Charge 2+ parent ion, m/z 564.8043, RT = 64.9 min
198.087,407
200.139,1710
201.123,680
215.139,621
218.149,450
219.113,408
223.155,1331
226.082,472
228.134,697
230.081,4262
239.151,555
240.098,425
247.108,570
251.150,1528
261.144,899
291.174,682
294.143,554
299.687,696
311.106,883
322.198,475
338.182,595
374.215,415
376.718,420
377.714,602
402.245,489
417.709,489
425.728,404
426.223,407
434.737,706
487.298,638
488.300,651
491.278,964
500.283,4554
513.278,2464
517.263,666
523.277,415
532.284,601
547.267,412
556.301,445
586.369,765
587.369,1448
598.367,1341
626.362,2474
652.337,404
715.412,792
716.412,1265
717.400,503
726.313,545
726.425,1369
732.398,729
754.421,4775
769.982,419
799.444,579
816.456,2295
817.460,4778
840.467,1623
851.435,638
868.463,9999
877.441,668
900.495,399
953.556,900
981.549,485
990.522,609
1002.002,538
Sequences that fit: {"VREQLQNIE": 0.99}
Mods: none; Chemical formula: C47H81N15O17; Calculated mass: 1127.5935 Da; Error: +0.5 ppm; Bond coverage: 5 of 8; Observed mass: 1127.594 Da; Order not shown by the fragments: V1-Q4
Peak assignments:
198.087,407 = none
200.139,1710 = none
201.123,680 = none
215.139,621 = none
218.149,450 = none
219.113,408 = none
223.155,1331 = none
226.082,472 = none
228.134,697 = none
230.081,4262 = none
239.151,555 = b2-NH3
240.098,425 = none
247.108,570 = none
251.150,1528 = none
261.144,899 = y2
291.174,682 = none
294.143,554 = none
299.687,696 = none
311.106,883 = none
322.198,475 = none
338.182,595 = none
374.215,415 = none
376.718,420 = none
377.714,602 = b6++
402.245,489 = none
417.709,489 = none
425.728,404 = b7-H2O++
426.223,407 = b7-NH3++
434.737,706 = b7++
487.298,638 = none
488.300,651 = none
491.278,964 = b8++
500.283,4554 = none
513.278,2464 = b4
517.263,666 = none
523.277,415 = none
532.284,601 = none
547.267,412 = none
556.301,445 = none
586.369,765 = none
587.369,1448 = none
598.367,1341 = a5
626.362,2474 = b5
652.337,404 = none
715.412,792 = none
716.412,1265 = none
717.400,503 = none
726.313,545 = none
726.425,1369 = a6
732.398,729 = none
754.421,4775 = b6
769.982,419 = none
799.444,579 = none
816.456,2295 = none
817.460,4778 = none
840.467,1623 = a7
851.435,638 = b7-NH3
868.463,9999 = b7
877.441,668 = none
900.495,399 = none
953.556,900 = a8
981.549,485 = b8
990.522,609 = none
1002.002,538 = none
Apparently also in the isolation window: YM(ox)TEVLQAR (2+, m/z 563.78): 311.106: b2; 374.215: y3; 487.298: y4; 586.369: y5; 715.412: y6; 816.456: y7

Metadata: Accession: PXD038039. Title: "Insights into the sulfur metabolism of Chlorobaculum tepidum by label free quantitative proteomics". The sample was taken from Chlorobaculum tepidum TLS. Recorded for this sample: material: whole cell lysate; time: 40 hours post incubation. Proteolytic enzyme: trypsin. Peptides were fragmented with HCD.